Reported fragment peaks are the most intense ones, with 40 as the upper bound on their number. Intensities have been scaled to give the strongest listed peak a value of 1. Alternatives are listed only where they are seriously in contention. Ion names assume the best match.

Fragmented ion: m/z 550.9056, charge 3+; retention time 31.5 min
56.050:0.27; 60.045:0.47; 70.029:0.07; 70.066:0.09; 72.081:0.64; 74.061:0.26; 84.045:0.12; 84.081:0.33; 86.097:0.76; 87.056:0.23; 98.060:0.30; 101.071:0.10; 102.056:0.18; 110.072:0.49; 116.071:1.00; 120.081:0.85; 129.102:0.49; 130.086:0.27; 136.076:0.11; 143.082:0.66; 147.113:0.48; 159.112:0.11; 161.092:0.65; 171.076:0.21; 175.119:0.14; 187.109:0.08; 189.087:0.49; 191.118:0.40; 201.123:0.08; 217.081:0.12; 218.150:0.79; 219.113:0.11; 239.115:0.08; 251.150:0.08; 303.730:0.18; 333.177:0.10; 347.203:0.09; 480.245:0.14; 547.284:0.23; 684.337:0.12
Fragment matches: y1 +R at 175.12, y3 +TA at 347.20, y5 +AE at 547.28, y6 +H at 684.34, b2 +AF at 219.11, a2 at 191.12, Imm-T at 74.06, Imm-E-18 at 84.05, Imm-L/I at 86.10, Imm-E at 102.06, Imm-H at 110.07, Imm-F at 120.08
Interpretation: AFM(+15.99)EDEDIHAETAR, probability 90%
Precursor mass error: -2.5 ppm; Matched intensity: 30%; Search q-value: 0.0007; Source protein: DNA polymerase I (polA, A0ABM9MRW5); Neutral mass: 1649.695 Da; Order not shown by the fragments: A1-F2, M3-I8, A10-E11, T12-A13

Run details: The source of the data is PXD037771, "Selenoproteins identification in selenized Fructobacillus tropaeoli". organism=Fructobacillus tropaeoli. Sample conditions: strain: CRL 2034; material: cell-free extract; medium: MRSf; time: 24 h growth; extract: size-exclusion chromatography selenium peak fraction, trypsin digest. Enzyme used for proteolysis: trypsin. Instrument and fragmentation method: Q Exactive HF, HCD.